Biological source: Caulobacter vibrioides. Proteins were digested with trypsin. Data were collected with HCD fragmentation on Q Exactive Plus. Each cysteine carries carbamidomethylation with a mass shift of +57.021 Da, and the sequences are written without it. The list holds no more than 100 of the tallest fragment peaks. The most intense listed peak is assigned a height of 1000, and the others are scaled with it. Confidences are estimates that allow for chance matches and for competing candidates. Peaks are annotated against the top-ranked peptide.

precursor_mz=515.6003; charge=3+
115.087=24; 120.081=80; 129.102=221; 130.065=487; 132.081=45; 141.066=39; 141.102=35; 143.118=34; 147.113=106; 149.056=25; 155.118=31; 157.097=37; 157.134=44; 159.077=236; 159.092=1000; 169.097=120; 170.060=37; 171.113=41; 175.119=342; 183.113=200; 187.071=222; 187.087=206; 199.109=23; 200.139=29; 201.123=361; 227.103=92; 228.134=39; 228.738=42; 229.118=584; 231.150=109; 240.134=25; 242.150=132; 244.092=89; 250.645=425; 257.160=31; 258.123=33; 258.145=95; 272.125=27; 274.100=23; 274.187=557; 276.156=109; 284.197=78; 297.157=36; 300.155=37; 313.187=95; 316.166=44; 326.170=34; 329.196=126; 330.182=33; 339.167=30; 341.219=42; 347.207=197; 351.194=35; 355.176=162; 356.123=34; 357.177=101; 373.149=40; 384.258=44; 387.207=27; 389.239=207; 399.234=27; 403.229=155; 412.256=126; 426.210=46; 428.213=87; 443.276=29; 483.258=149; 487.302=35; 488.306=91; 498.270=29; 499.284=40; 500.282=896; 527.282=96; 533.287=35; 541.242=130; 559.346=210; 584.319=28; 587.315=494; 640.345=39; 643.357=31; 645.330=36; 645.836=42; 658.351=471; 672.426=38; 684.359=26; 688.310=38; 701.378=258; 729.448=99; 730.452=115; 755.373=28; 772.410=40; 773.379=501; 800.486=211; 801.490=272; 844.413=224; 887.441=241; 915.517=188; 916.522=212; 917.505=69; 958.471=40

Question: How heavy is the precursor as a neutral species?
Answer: 1543.779 Da. Working: subtract the proton mass 1.00728 from the m/z, then multiply by 3.

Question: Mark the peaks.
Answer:
y1: 175.119
y2: 274.187
y3: 403.229
y4: 500.282
y4^2: 250.645
y5: 587.315
y6: 658.351
y7: 773.379
y8: 844.413
b2: 200.139
b3: 347.207
b6: 701.378
b6^2: 351.194
b7: 772.410
b8: 887.441
b9: 958.471
y2-NH3: 257.160
y4-NH3: 483.258
y6-H2O: 640.345
b2-NH3: 183.113
b3-H2O: 329.196
b3-NH3: 330.182
b5-NH3: 498.270
int(AS-H2O): 141.066
int(PA-CO): 141.102
int(AS): 159.077
int(PA): 169.097
int(AD): 187.071
int(PE-CO): 199.109
int(EV-CO): 201.123
int(PE): 227.103
int(EV): 229.118
int(AW): 258.123
int(AFP): 316.166
int(PEV): 326.170
int(PAW): 355.176
int(WAD): 373.149
int(PAWA): 426.210
int(PAWAD): 541.242
immonium F: 120.081
immonium W: 159.092

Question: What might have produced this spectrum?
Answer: KAFPAWADASPEVR - confident, 99%

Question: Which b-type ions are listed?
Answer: b2, b3, b6, b7, b8 and b9.

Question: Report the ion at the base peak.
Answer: The signal at m/z 159.092 is annotated immonium W: the immonium ion of tryptophan.